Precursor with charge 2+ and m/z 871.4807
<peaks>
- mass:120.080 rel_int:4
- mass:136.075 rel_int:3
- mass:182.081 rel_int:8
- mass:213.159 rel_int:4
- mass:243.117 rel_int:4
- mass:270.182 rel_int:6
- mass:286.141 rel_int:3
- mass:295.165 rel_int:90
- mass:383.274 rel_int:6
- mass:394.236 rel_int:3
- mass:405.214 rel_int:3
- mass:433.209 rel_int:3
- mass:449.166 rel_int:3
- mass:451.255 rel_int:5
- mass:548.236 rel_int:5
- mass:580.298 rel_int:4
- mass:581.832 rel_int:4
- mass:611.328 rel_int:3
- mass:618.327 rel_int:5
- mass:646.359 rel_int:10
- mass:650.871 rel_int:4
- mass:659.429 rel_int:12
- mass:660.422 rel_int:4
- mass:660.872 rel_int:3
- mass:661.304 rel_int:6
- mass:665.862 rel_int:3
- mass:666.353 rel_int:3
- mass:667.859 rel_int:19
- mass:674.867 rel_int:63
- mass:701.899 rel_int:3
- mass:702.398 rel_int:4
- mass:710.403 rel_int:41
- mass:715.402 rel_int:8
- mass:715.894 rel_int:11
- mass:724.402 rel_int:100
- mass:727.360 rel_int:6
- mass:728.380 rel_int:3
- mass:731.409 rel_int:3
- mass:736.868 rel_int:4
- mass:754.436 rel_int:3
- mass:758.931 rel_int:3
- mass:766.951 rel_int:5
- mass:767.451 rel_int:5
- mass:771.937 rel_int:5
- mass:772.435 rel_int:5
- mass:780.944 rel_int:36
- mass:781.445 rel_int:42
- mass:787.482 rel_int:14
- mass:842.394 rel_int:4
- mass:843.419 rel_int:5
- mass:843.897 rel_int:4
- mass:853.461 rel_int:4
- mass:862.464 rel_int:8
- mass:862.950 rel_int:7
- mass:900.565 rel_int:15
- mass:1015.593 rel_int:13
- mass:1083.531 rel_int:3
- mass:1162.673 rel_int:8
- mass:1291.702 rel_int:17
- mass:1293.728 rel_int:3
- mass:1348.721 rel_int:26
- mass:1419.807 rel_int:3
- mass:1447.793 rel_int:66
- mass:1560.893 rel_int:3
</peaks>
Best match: LLRYLQLDFEGVLY
Certainty: 99%
Alternatives: none close
Calculated monoisotopic mass: 1740.9451 Da
Bond coverage: 10 of 13
Observed mass: 1740.947 Da
Residues whose order the peaks leave open: L1-R3, Y4-L5
Explained peaks: y1 at 182.081, y2 at 295.165, y3 at 394.236, y4 at 451.255, y5 at 580.298, y6 at 727.360, y7 at 842.394, y9 at 1083.531, b3 at 383.274, b5 at 659.429, b6 at 787.482, b7 at 900.565, b8 at 1015.593, b9 at 1162.673, b9^2 at 581.832, b10 at 1291.702, b10^2 at 646.359, b11 at 1348.721, b11^2 at 674.867, b12 at 1447.793, b12^2 at 724.402, b13 at 1560.893, b13^2 at 780.944, b11-18^2 at 665.862, b11-17^2 at 666.353, b12-18^2 at 715.402, b12-17^2 at 715.894, b13-18^2 at 771.937, b13-17^2 at 772.435, a12 at 1419.807, precursor-18^2 at 862.464, internal-VL at 213.159, internal-GVL at 270.182, internal-EGV at 286.141, internal-YLQ at 405.214, internal-FEGV at 433.209, internal-DFEG at 449.166, F immonium at 120.080, Y immonium at 136.075, b13^2 M+1 at 781.445

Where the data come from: Which fragmentation method? HCD. Source: synthetic peptides.